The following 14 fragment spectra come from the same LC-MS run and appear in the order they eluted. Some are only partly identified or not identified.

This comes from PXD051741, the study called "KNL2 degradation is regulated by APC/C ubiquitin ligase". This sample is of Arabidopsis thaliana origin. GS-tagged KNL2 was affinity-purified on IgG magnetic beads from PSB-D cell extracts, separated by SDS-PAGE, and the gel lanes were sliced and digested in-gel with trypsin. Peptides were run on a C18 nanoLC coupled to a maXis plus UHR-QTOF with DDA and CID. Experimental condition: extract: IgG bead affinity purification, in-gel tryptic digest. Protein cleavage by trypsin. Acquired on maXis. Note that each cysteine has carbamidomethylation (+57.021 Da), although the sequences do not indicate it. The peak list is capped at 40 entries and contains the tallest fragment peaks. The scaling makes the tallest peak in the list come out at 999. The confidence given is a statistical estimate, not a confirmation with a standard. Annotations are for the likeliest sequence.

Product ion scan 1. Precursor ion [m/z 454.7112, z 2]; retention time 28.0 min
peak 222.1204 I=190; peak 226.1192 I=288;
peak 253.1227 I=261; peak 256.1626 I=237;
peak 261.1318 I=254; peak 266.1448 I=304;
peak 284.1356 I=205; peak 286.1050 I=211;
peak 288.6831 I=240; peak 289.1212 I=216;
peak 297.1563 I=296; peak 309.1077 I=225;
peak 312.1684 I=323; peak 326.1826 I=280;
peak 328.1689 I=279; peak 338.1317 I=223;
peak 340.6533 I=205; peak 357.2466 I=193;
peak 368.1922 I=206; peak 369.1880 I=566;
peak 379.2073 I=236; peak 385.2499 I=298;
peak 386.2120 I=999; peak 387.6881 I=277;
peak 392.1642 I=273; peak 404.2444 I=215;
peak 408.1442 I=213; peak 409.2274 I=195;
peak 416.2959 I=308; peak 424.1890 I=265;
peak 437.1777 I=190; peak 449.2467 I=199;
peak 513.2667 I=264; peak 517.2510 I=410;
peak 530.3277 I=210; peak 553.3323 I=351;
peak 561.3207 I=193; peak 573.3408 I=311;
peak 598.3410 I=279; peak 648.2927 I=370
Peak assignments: 386.2120 = y4, 517.2510 = y5 +M, 648.2927 = y6 +M, 392.1642 = b3 +M[Oxidation]LM, 369.1880 = y4-NH3, 328.1689 = b3-CH4SO
ID: M[Oxidation]LMMPGGR
Assignment confidence: good
Could also be: -

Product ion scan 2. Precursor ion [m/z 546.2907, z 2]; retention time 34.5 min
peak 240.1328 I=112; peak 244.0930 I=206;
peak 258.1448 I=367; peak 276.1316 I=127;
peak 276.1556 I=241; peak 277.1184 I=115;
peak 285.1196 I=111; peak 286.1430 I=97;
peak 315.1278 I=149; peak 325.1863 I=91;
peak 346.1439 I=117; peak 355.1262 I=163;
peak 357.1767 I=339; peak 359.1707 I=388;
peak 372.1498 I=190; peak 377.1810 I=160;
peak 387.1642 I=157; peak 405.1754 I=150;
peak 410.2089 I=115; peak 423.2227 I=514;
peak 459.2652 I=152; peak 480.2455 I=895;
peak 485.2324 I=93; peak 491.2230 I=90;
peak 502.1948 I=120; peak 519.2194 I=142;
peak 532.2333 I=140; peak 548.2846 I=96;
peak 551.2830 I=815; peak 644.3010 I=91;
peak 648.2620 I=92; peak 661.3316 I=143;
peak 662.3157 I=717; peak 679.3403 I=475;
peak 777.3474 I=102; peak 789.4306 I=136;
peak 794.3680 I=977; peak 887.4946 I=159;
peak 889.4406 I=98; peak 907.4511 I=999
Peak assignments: 276.1556 = y2 +EK, 423.2227 = y3 +F, 480.2455 = y4 +G, 551.2830 = y5 +A, 679.3403 = y6 +Q, 794.3680 = y7 +D, 907.4511 = y8 +L, 258.1448 = y2-H2O, 661.3316 = y6-H2O, 662.3157 = y6-NH3, 777.3474 = y7-NH3, 889.4406 = y8-H2O, 244.0930 = internal DQ, 277.1184 = internal FE, 315.1278 = internal DQA, 357.1767 = internal LDQ, 372.1498 = internal DQAG, 405.1754 = internal AGFE
ID: AILDQAGFEK
Assignment confidence: firm
Could also be: -

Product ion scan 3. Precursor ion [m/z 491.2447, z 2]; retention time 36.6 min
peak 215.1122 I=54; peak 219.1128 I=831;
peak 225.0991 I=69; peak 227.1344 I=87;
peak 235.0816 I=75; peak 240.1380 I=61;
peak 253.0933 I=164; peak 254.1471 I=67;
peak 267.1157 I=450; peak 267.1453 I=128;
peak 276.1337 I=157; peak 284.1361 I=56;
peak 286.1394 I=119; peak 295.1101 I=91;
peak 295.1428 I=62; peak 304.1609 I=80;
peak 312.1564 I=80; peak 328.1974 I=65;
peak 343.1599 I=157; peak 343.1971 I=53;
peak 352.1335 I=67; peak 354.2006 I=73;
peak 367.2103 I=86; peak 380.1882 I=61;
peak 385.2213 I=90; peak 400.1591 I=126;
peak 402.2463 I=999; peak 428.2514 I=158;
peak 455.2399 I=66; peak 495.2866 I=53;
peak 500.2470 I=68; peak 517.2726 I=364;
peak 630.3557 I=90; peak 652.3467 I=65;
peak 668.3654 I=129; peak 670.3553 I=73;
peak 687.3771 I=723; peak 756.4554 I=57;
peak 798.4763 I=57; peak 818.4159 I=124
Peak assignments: 402.2463 = y4, 517.2726 = y5 +D, 630.3557 = y6 +I, 687.3771 = y7 +G, 818.4159 = y8 +M, 295.1101 = b2 +YM, 352.1335 = b3 +G, 215.1122 = y2-NH3, 328.1974 = y3-NH3, 385.2213 = y4-NH3, 500.2470 = y5-NH3, 670.3553 = y7-NH3, 267.1157 = a2, 286.1394 = internal GID, 343.1599 = internal GIDG
ID: YMGIDGLGR
Assignment confidence: firm
Could also be: -

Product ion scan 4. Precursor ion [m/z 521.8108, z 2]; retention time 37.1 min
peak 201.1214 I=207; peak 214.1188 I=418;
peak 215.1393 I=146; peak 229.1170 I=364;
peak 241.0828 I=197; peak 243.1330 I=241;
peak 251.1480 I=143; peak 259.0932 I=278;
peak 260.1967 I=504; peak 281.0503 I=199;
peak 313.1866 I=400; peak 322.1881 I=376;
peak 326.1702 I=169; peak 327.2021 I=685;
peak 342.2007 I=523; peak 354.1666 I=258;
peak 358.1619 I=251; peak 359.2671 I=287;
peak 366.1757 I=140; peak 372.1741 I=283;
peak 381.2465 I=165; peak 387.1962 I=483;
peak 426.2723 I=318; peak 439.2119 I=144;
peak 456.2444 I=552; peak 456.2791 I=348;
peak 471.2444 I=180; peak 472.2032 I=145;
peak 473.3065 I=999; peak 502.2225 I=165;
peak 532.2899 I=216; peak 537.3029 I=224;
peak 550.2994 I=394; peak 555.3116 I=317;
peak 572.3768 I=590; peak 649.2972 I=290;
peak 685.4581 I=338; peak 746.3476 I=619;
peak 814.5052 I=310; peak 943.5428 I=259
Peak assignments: 260.1967 = y2 +LK, 359.2671 = y3 +V, 473.3065 = y4 +N, 572.3768 = y5 +V, 685.4581 = y6 +L, 814.5052 = y7 +E, 943.5428 = y8 +E, 229.1170 = b2 +VE, 358.1619 = b3 +E, 471.2444 = b4 +L, 456.2791 = y4-NH3, 201.1214 = a2, 313.1866 = internal VNV, 327.2021 = internal LVN, 342.2007 = internal ELV, 354.1666 = internal EEL-H2O, 372.1741 = internal EEL, 426.2723 = internal LVNV, 456.2444 = internal ELVN
ID: VEELVNVLK
Assignment confidence: firm
Could also be: -

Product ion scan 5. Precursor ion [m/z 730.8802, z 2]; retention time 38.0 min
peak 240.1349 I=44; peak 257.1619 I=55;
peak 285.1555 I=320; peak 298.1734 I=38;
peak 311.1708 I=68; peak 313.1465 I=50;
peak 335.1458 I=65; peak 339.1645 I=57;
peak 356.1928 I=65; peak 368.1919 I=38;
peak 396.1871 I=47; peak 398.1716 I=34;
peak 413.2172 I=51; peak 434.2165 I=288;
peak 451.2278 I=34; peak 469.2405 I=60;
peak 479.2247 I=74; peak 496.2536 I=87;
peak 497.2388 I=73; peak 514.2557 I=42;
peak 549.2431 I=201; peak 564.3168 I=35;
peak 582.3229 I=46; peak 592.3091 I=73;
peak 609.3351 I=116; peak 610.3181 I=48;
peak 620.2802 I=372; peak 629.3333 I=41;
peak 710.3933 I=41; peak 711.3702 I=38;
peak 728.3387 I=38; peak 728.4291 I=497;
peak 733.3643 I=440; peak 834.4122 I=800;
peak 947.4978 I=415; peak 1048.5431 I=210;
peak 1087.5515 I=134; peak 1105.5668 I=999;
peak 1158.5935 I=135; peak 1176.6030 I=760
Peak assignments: 335.1458 = y2 +CR, 434.2165 = y3 +V, 549.2431 = y4 +D, 620.2802 = y5 +A, 733.3643 = y6 +L, 834.4122 = y7 +T, 947.4978 = y8 +L, 1048.5431 = y9 +T, 1105.5668 = y10 +G, 1176.6030 = y11 +A, 285.1555 = b3 +ANV, 356.1928 = b4 +A, 413.2172 = b5 +G, 514.2557 = b6 +T, 1087.5515 = y10-H2O, 1158.5935 = y11-H2O, 629.3333 = y12-H2O(2+), 339.1645 = b4-NH3, 396.1871 = b5-NH3, 496.2536 = b6-H2O, 497.2388 = b6-NH3, 609.3351 = b7-H2O, 610.3181 = b7-NH3, 711.3702 = b8-NH3, 257.1619 = a3
ID: ANVAGTLTLADVCR
Assignment confidence: firm
Could also be: -

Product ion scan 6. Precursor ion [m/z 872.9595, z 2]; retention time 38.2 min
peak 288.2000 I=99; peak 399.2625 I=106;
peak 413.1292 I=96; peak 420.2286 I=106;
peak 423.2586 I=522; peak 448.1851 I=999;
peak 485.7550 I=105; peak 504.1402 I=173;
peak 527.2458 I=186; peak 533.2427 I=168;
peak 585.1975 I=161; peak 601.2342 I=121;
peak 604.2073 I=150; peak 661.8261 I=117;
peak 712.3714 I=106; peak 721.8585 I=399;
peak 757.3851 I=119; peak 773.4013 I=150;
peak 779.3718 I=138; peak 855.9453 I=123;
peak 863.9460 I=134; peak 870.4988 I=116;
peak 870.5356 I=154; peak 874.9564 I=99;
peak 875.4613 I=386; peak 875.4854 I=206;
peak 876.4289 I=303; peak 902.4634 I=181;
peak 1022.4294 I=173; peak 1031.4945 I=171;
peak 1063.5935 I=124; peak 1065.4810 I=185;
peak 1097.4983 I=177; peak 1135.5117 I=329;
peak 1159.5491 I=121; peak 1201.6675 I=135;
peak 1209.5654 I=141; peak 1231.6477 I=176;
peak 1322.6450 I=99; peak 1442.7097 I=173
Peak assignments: 423.2586 = y3 +YLK, 1063.5935 = y9, 1209.5654 = b11, 1322.6450 = b12 +I, 661.8261 = b12(2+), 527.2458 = b5-H2O, 863.9460 = p-H2O(2+)
ID: SLQSEHEDAVLIYLK
Assignment confidence: tentative
Could also be: -

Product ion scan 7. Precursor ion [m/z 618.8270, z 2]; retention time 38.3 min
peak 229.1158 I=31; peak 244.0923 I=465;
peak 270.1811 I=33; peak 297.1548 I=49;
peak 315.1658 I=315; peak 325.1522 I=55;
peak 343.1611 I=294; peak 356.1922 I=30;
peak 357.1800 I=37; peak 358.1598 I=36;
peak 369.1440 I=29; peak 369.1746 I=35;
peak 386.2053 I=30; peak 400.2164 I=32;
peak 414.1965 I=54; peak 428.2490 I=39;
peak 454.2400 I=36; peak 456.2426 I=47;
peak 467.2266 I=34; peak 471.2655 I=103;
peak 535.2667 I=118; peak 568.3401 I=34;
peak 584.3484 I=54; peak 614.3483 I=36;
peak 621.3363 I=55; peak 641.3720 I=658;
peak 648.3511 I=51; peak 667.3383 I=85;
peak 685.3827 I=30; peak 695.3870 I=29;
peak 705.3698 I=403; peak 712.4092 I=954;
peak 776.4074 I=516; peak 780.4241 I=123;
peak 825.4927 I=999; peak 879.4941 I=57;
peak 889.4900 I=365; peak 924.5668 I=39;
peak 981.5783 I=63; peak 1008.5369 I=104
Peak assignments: 467.2266 = y3 +YER, 667.3383 = y5 +SL, 780.4241 = y6 +L, 879.4941 = y7 +V, 1008.5369 = y8 +E, 229.1158 = b2 +VE, 358.1598 = b3 +E
ID: VEEVLSLYER
Assignment confidence: good
Could also be: -

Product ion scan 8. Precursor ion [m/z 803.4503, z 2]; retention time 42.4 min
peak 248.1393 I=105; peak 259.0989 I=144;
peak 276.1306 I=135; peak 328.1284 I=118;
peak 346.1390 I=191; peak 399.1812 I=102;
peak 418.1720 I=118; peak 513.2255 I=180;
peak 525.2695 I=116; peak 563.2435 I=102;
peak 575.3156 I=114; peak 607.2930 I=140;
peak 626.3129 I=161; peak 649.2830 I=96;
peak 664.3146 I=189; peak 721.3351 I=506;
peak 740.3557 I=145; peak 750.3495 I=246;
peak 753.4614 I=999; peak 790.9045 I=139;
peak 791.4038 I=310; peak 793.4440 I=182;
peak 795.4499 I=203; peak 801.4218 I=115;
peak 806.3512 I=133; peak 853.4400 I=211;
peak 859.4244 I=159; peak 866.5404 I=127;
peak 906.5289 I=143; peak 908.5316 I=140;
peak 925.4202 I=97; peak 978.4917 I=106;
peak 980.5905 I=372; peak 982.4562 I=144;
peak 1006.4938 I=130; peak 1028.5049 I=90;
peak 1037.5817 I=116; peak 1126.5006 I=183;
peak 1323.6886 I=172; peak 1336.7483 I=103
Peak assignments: 753.4614 = y7, 866.5404 = y8 +L, 980.5905 = y9 +N, 1336.7483 = y12 +ENI, 399.1812 = b4, 513.2255 = b5 +N, 626.3129 = b6 +I, 740.3557 = b7 +N, 853.4400 = b8 +L, 525.2695 = internal PAENI
ID: TPAENINLPPALLSR
Assignment confidence: good
Could also be: -

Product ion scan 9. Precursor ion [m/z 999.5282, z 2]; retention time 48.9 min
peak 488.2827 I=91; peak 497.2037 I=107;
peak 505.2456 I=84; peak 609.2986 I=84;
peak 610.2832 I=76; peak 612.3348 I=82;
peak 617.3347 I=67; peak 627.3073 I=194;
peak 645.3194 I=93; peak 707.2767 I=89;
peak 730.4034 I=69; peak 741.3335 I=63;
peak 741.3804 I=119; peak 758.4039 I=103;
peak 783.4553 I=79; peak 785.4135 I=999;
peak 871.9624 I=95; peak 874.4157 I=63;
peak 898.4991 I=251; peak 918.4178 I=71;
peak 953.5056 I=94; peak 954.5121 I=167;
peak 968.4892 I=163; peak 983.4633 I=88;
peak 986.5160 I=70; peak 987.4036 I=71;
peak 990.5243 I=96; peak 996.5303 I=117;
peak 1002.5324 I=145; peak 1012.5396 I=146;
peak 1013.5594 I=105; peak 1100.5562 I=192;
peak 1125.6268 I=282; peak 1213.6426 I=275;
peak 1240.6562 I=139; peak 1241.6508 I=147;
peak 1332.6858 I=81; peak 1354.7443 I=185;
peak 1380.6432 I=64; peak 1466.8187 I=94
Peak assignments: 488.2827 = y4, 785.4135 = y7 +PAE, 898.4991 = y8 +L, 1012.5396 = y9 +N, 1125.6268 = y10 +L, 1240.6562 = y11 +D, 1466.8187 = y13 +LL, 645.3194 = b6, 758.4039 = b7 +L, 986.5160 = b9 +DL, 1100.5562 = b10 +N, 1213.6426 = b11 +L, 627.3073 = b6-H2O, 741.3804 = b7-NH3, 990.5243 = p-H2O(2+), 1241.6508 = y11 iso1
ID: NSQTTLLDLNLPAEAIER
Assignment confidence: firm
Could also be: -

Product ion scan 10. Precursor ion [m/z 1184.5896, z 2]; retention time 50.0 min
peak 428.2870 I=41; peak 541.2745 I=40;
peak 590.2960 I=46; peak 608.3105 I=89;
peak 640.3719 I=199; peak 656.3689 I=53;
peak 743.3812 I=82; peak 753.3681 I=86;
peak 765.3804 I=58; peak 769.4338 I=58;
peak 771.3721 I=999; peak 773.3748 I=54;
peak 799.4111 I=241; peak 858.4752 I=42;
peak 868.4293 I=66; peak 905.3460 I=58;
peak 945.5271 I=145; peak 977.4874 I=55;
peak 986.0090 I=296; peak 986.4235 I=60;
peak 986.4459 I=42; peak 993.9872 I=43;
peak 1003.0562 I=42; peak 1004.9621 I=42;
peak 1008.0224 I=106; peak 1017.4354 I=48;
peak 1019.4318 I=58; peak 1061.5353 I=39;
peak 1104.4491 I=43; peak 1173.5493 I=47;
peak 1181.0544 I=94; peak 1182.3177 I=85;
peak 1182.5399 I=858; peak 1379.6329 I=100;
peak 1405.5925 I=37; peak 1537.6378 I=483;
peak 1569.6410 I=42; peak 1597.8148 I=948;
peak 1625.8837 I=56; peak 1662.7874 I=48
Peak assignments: 428.2870 = y4, 977.4874 = y9, 1597.8148 = y15, 799.4111 = y15(2+), 986.0090 = y18(2+) +PLY, 608.3105 = b5, 771.3721 = b6 +Y, 868.4293 = b7 +P, 590.2960 = b5-H2O, 753.3681 = b6-H2O, 743.3812 = a6
ID: SFYPLYPPPESLPYDSSLAPK
Assignment confidence: good
Could also be: -

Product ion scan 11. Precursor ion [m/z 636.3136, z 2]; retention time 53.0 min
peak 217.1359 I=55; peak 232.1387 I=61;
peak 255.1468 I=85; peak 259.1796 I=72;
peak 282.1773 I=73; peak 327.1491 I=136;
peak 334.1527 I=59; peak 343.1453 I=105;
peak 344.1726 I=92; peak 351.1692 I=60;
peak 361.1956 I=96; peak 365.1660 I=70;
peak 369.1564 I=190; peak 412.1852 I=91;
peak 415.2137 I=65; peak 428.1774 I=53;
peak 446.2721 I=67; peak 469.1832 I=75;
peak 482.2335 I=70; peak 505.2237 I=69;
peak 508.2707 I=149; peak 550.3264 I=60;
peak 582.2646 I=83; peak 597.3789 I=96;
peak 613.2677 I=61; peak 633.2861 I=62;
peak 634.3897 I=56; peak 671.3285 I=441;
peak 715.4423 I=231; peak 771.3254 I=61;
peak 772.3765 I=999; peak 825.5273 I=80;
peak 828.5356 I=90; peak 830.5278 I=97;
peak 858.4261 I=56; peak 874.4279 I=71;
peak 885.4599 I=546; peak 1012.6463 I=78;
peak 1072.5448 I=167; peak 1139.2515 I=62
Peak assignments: 361.1956 = y2 +WR, 508.2707 = y3 +F, 671.3285 = y4 +Y, 772.3765 = y5 +T, 885.4599 = y6 +L, 344.1726 = y2-NH3, 369.1564 = b3-H2O, 482.2335 = b4-H2O, 334.1527 = internal FW, 412.1852 = internal TYF
ID: EAWLTYFWR
Assignment confidence: firm
Could also be: -

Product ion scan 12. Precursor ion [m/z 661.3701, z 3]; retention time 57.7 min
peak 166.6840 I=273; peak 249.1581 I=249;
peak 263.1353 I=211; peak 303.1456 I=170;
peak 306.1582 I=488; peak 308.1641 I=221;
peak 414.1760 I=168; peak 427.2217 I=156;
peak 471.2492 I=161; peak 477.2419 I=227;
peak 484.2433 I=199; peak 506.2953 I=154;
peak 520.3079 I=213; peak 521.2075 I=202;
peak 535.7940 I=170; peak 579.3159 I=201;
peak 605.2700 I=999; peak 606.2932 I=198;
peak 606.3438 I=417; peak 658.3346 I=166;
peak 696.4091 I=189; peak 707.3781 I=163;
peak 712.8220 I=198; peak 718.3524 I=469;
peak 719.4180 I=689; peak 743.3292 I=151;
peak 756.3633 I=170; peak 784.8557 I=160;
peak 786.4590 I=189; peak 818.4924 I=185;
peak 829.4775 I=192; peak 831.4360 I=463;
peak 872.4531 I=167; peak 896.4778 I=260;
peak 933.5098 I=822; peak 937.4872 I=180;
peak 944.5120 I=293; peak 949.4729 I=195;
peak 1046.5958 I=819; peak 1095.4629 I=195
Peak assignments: 306.1582 = y2 +MR, 605.2700 = y5 +PSD, 718.3524 = y6 +L, 831.4360 = y7 +L, 944.5120 = y8 +L
ID: ALQISSIPDILLLPSDMR
Assignment confidence: good
Could also be: -

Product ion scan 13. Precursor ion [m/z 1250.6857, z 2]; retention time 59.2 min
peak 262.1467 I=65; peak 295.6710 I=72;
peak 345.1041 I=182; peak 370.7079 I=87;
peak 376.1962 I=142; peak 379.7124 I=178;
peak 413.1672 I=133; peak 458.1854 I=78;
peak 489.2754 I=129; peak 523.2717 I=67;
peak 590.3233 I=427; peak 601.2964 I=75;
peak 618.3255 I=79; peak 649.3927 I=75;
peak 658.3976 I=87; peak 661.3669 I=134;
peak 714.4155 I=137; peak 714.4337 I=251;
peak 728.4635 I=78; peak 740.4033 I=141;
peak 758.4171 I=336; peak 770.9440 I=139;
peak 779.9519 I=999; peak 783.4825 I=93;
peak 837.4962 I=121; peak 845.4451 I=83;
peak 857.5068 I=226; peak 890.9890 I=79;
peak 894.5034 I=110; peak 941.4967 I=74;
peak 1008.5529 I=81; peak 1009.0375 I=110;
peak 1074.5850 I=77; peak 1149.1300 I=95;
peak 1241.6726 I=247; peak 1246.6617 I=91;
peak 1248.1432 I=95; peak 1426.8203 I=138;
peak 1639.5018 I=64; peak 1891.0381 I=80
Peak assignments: 728.4635 = y7, 857.5068 = y8 +E, 618.3255 = b6, 1074.5850 = b10, 601.2964 = b6-NH3, 1241.6726 = p-H2O(2+)
ID: NVIYGATEILNGGELVEQLGLLGK
Assignment confidence: tentative
Could also be: -

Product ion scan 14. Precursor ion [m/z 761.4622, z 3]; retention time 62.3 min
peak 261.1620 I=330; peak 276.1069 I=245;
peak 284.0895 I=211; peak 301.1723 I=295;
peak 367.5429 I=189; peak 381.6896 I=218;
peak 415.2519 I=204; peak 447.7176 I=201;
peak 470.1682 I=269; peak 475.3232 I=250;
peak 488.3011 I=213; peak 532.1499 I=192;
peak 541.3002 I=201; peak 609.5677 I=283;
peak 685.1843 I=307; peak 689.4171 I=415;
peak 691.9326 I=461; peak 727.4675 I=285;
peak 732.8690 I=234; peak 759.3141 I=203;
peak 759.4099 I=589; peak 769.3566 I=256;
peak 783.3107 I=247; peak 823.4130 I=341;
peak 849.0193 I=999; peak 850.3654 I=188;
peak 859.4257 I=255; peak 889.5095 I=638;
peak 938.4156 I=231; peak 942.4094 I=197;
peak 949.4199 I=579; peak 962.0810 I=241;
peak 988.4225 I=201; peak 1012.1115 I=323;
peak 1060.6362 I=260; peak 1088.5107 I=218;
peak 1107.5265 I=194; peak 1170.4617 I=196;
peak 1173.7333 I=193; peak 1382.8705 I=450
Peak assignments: 475.3232 = y4, 689.4171 = y6 +VD, 1382.8705 = y13, 691.9326 = y13(2+), 727.4675 = y14(2+) +A, 962.0810 = y18(2+), 261.1620 = b2 +LF
ID: LFVNLLEAPLIGSLIVDSLKK
Assignment confidence: good
Could also be: -